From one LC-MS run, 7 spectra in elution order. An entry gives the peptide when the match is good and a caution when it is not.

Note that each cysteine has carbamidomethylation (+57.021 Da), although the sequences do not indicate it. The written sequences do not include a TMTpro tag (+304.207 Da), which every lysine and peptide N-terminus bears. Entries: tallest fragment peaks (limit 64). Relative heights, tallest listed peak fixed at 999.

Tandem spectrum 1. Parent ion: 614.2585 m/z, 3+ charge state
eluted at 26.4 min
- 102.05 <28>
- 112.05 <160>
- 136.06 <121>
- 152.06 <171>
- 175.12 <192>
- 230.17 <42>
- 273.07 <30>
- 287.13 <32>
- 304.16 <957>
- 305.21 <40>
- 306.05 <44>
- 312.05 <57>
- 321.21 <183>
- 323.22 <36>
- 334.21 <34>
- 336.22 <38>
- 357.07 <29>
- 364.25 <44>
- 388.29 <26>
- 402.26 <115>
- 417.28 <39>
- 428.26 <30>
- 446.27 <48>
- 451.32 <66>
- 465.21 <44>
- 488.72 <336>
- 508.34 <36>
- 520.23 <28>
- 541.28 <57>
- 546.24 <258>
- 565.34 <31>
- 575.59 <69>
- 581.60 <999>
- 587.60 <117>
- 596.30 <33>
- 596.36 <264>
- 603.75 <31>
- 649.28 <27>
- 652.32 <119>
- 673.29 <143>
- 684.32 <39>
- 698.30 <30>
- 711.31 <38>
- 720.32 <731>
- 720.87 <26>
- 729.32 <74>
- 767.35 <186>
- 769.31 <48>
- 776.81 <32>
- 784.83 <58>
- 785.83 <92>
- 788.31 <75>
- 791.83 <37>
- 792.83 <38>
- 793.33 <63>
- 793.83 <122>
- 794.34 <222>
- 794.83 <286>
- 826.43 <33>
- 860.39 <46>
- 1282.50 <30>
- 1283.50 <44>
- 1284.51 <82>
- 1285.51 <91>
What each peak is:
y1+	175.12
y2+	304.16
y4+	520.23
y5+	649.28
y8++	488.72
y9++	546.24
y10++	603.75
b10++	769.31
y2-NH3+	287.13
b3-H3PO4+	652.32
b4-H3PO4+	767.35
b10-H3PO4++	720.32
b11-H3PO4++	784.83
p-H3PO4+++	581.60
immonium E	102.05
tag ion	305.21
Hits: {"YS[Phospho]DDGNRETDER": 0.99}
Elemental formula: C64[13C]7H111N20[15N]2O33P
Theoretical neutral mass: 1839.7597 Da

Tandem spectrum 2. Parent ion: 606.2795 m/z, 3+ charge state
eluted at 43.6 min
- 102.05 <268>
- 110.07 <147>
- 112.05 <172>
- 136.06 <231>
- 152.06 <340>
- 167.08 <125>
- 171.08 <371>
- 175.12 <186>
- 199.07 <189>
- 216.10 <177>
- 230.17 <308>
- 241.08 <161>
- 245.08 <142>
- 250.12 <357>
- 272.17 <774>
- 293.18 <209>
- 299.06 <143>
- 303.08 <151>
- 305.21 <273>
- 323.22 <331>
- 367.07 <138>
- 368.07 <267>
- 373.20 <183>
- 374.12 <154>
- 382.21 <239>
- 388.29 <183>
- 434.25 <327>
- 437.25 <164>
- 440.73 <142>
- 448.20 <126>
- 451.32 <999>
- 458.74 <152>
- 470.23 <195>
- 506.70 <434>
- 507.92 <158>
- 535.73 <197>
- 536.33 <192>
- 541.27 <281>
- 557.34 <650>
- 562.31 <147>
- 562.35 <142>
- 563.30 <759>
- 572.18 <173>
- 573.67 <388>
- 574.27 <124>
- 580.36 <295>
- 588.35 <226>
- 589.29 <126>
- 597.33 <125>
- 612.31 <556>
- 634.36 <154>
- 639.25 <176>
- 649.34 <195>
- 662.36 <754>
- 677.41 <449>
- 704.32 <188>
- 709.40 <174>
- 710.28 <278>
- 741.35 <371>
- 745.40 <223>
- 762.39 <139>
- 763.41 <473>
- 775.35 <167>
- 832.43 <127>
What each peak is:
y1+	175.12
y2+	272.17
y5+	639.25
y6+	710.28
b1+	434.25
b2+	563.30
b3+	662.36
b4+	763.41
y4-H3PO4+	470.23
y5-H3PO4+	541.27
y6-H3PO4+	612.31
y7-H3PO4+	741.35
b4-H2O+	745.40
b5-H2O+	832.43
immonium E	102.05
tag ion	305.21
Hits: {"EEVTSQEAAES[Phospho]PR": 0.98}
Elemental formula: C65[13C]7H119N18[15N]2O32P
Theoretical neutral mass: 1815.8212 Da
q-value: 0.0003

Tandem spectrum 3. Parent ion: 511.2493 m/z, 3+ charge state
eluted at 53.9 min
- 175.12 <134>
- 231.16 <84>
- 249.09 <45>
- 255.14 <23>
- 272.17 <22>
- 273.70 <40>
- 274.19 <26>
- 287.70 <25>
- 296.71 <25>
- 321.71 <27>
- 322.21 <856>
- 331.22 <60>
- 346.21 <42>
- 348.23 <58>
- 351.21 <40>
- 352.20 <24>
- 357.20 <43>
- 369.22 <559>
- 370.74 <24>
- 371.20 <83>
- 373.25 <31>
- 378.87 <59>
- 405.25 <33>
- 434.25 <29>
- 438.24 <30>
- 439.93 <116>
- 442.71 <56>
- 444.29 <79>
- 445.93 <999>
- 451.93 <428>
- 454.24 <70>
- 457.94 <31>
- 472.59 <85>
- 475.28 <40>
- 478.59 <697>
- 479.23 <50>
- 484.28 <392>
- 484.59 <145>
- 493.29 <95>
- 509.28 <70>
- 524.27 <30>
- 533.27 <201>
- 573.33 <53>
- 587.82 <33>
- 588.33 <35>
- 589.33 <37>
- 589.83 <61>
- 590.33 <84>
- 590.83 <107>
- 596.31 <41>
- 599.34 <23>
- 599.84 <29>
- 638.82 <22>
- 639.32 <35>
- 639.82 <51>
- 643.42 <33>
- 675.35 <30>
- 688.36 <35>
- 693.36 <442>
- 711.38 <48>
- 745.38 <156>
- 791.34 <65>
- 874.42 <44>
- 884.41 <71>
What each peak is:
y1+	175.12
y2+	272.17
y3+	369.22
y7+	791.34
b1++	231.16
b2++	287.70
b3++	371.20
y2-NH3+	255.14
y3-H2O+	351.21
y3-NH3+	352.20
y4-H3PO4+	438.24
y5-H3PO4+	509.28
y6-H3PO4+	596.31
y7-H3PO4+	693.36
b3-H3PO4+	643.42
b3-H3PO4++	322.21
b4-H3PO4++	370.74
b5-H2O++	454.24
b7-H3PO4++	533.27
p-H3PO4+++	478.59
Hits: {"RLS[Phospho]PSAS[Phospho]PPR": 0.70, "RLS[Phospho]PS[Phospho]ASPPR": 0.30}

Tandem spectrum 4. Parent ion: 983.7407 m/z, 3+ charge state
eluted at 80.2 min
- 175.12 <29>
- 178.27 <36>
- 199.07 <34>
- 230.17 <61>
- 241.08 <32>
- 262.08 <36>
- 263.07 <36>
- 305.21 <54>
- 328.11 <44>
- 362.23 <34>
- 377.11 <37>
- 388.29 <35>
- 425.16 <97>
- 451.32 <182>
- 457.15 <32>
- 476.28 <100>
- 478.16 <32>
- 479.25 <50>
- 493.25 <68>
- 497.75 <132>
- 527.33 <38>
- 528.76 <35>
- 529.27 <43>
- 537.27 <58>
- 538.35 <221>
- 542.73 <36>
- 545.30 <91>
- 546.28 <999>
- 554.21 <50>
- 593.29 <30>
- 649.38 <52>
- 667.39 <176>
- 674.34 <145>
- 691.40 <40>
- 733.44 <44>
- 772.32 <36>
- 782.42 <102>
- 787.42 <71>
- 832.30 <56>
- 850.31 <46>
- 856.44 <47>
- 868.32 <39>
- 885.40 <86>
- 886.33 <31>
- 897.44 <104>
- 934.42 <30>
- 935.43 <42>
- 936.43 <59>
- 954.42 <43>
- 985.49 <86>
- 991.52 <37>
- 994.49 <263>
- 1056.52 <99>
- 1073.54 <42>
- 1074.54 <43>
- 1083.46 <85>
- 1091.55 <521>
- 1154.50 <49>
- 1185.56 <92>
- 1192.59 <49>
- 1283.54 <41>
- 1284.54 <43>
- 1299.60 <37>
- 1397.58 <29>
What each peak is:
y1+	451.32
y2+	538.35
y3+	667.39
y4+	782.42
y5+	897.44
y6+	994.49
y6++	497.75
y7+	1091.55
y7++	546.28
y8+	1192.59
b1+	362.23
b2+	476.28
b4+	772.32
b5+	885.40
y3-H2O+	649.38
y7-H2O+	1073.54
y7-H2O++	537.27
b3-H3PO4+	545.30
b4-H3PO4+	674.34
b5-H3PO4+	787.42
b6-H3PO4+	954.42
b7-H3PO4+	1083.46
b8-H3PO4+	1154.50
b9-H3PO4+	1283.54
b10-H3PO4+	1397.58
NM[Oxidation] internal	262.08
M[Oxidation]D internal	263.07
PDD internal	328.11
NM[Oxidation]D internal	377.11
PPDD internal	425.16
PDDE internal	457.15
NM[Oxidation]DT internal	478.16
PPDDE internal	554.21
tag ion	305.21
y7-H2O+ 13C	1074.54
b9-H3PO4+ 13C	1284.54
Hits: {"GNS[Phospho]ELS[Phospho]EAENM[Oxidation]DTPPDDESK": 0.99}
Elemental formula: C101[13C]14H185N25[15N]4O54P2S
Theoretical neutral mass: 2948.2169 Da
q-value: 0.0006

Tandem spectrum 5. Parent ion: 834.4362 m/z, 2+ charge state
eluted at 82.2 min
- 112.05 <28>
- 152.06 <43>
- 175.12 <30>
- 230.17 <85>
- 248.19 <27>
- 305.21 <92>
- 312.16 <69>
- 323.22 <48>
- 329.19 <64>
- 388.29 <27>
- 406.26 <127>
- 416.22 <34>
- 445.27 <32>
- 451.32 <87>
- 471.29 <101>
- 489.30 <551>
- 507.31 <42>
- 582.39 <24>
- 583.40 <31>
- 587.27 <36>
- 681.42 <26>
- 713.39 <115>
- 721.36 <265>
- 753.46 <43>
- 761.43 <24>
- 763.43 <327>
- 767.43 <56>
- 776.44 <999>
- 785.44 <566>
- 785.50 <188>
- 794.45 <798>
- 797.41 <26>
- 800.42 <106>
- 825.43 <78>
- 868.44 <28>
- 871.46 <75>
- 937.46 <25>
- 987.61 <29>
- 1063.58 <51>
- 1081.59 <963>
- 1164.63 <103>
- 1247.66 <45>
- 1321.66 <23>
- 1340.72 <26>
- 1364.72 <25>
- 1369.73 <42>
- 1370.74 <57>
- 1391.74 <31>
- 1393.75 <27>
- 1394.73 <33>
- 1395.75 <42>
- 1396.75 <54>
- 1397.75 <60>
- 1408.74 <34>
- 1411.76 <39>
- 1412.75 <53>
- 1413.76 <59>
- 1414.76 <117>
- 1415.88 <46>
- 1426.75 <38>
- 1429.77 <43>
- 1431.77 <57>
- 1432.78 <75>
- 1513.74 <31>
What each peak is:
y1+	175.12
y3+	329.19
y4+	416.22
y7+	713.39
y8+	800.42
y9+	871.46
y11+	1081.59
b1+	406.26
b2+	587.27
b4+	797.41
b5+	868.44
y3-NH3+	312.16
y11-H2O+	1063.58
y12-H3PO4+	1164.63
b2-H3PO4+	489.30
b6-H2O+	937.46
b10-H2O+	1321.66
p-H3PO4++	785.44
p-H2O++	825.43
tag ion	305.21
Hits: {"TT[Phospho]PLASPSLSPGR": 0.99}
Elemental formula: C63[13C]7H120N17[15N]2O25P
Theoretical neutral mass: 1666.8616 Da
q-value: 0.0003

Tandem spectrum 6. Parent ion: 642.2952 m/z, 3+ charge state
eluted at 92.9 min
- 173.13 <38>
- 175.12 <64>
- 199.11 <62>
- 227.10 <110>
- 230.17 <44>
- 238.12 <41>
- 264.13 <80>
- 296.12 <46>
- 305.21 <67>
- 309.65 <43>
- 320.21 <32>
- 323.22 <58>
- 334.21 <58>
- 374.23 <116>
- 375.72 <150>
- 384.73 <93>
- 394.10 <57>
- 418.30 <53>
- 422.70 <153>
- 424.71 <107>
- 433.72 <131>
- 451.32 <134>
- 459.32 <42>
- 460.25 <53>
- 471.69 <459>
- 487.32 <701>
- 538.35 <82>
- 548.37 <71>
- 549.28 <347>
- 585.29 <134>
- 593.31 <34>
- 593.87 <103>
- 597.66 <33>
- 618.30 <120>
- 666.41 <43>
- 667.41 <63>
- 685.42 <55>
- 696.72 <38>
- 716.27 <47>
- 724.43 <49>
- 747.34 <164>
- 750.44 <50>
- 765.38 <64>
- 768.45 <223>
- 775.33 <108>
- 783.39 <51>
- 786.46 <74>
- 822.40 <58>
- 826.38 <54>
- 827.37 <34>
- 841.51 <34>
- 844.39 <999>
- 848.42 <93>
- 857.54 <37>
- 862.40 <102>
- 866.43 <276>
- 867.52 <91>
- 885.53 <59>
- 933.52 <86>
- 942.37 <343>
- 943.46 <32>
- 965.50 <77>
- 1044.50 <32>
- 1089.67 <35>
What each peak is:
y1+	175.12
y4+	549.28
y5+	716.27
y7+	942.37
y7++	471.69
b2+	585.29
b4+	783.39
y5-H3PO4+	618.30
y5-H3PO4++	309.65
y6-H3PO4+	747.34
y7-H3PO4+	844.39
y7-H3PO4++	422.70
y8-H3PO4+	943.46
y9-H3PO4+	1044.50
b2-H3PO4+	487.32
b4-H3PO4+	685.42
b4-H2O+	765.38
b5-H3PO4+	786.46
b5-H2O+	866.43
b6-H3PO4+	885.53
b6-H2O+	965.50
PT internal	199.11
PE internal	227.10
PES[Phospho] internal	394.10
tag ion	305.21
Hits: {"S[Phospho]LPTTVPES[Phospho]PNYR": 0.98}
Elemental formula: C72[13C]7H128N18[15N]2O31P2
Theoretical neutral mass: 1923.8705 Da
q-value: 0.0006

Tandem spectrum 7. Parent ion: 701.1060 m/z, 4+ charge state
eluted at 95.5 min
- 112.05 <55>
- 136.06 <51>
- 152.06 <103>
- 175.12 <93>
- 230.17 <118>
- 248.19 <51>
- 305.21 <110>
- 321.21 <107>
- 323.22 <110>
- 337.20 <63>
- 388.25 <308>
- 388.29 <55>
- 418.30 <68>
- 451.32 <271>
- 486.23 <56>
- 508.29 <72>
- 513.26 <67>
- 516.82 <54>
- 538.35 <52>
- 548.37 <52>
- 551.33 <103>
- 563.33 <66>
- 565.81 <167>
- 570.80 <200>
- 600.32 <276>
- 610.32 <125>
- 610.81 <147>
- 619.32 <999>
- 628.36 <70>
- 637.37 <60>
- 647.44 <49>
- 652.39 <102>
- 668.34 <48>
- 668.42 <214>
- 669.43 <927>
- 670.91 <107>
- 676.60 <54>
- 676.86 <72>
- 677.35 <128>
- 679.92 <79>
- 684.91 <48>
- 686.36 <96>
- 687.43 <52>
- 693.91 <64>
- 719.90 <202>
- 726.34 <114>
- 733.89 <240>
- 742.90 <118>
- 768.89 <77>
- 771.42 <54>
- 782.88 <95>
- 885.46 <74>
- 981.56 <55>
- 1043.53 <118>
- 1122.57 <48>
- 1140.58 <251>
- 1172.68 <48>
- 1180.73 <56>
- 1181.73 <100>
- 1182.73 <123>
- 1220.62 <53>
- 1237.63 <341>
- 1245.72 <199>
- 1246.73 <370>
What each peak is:
y1+	175.12
y4+	563.33
y6+	771.42
y7+	885.46
y9+	1043.53
y10+	1140.58
y10++	570.80
y11+	1237.63
y11++	619.32
b1+	486.23
b3++	508.29
b4++	565.81
b7++	726.34
b8++	782.88
y9-H2O++	513.26
y10-H2O+	1122.57
y11-NH3+	1220.62
y11-H2O++	610.32
y11-NH3++	610.81
b4-H3PO4++	516.82
b5-H3PO4++	600.32
b7-H3PO4++	677.35
b8-H3PO4++	733.89
p-H3PO4++++	676.60
tag ion	305.21
p-H3PO4++++ 13C	676.86
Hits: {"T[Phospho]PKDS[Phospho]PGIPPSANAHQLFR": 0.99}
Elemental formula: C106[13C]14H193N29[15N]4O39P2
Theoretical neutral mass: 2800.3960 Da
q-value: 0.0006

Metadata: Phosphoproteomics runs (pSer/pThr/pTyr) of TMT-labelled multiplexed samples, acquired in several TMT batches, each fractionated before LC-MS. Sample conditions: fraction: 1. Digestion was done with trypsin. Spectra were acquired by HCD fragmentation.